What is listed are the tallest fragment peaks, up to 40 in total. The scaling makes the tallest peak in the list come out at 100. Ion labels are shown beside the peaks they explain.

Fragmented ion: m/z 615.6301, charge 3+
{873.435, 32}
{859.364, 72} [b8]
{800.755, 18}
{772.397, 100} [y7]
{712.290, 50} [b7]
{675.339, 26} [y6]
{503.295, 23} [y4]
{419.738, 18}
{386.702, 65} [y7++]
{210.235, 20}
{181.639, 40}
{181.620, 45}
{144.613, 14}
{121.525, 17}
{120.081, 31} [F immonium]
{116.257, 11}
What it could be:
* HADTETGFITPGDTQVR, 90%
Calculated mass: 1843.8701 Da
Precursor mass error: -0.9 ppm
Matched intensity: 63%
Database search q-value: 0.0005
Measured neutral mass: 1843.868 Da
Termini: one end was not made by the enzyme

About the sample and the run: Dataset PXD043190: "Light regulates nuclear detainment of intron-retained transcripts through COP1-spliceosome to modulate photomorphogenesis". Sample species: Arabidopsis thaliana. Sample conditions: genotype: DCS1 overexpression (YFP tag); treatment: immunoprecipitation bait DCS1 (YFP tag). The protease used was trypsin. The mass spectrometer used was Orbitrap Fusion, with HCD as the fragmentation method.